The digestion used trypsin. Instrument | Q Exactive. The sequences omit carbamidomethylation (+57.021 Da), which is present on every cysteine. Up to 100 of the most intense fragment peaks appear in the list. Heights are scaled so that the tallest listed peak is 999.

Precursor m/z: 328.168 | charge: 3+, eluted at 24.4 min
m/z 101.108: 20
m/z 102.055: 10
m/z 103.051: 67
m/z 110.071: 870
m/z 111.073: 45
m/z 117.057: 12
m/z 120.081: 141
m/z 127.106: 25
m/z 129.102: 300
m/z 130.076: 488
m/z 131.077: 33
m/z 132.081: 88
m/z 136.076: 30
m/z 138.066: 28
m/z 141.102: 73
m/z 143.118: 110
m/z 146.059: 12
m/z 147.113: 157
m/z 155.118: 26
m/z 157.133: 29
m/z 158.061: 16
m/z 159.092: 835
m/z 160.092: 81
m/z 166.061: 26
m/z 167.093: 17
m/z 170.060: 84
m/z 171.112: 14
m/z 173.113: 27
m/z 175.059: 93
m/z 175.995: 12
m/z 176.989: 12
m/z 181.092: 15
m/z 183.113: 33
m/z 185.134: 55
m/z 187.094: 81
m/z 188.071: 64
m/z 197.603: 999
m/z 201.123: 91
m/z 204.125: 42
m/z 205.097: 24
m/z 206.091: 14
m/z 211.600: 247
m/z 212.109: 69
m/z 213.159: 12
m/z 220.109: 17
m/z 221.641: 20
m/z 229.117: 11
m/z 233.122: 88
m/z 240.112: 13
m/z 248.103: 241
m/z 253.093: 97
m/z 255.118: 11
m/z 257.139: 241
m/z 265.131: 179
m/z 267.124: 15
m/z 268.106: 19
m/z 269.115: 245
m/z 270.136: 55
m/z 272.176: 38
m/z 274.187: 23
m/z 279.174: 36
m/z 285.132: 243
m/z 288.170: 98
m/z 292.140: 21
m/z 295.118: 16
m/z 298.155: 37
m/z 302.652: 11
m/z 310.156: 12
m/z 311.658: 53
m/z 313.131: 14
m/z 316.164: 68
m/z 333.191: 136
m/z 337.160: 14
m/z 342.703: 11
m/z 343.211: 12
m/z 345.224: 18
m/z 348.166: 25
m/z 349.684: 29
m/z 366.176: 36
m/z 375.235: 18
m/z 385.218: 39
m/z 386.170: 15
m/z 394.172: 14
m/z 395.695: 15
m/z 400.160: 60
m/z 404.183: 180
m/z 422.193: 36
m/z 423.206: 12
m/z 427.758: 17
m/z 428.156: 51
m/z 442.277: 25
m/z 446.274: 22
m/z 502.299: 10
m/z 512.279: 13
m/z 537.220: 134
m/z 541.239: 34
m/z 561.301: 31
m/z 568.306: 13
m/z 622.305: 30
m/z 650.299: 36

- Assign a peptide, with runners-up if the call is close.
  HFHDLWK
P(correct): 0.98

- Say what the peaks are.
  101.11 = Imm-K; 110.07 = Imm-H; 111.07 = Imm-H 13C; 120.08 = Imm-F; 129.10 = y1-H2O+; 147.11 = y1+; 159.09 = Imm-W; 201.12 = internal-DL-CO; 211.60 = b3++; 229.12 = internal-DL; 253.09 = internal-HD; 257.14 = a2+; 267.12 = b2-H2O+; 269.12 = b4++; 285.13 = b2+; 316.16 = y2-NH3+; 333.19 = y2+; 349.68 = y5++; 366.18 = internal-HDL; 400.16 = internal-FHD; 404.18 = b3-H2O+; 422.19 = b3+; 446.27 = y3+; 537.22 = b4+; 561.30 = y4+; 622.31 = a5+; 650.30 = b5+

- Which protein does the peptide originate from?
  Kelch domain-containing protein 3 (KLHDC3, Q9BQ90), residues 264 to 270.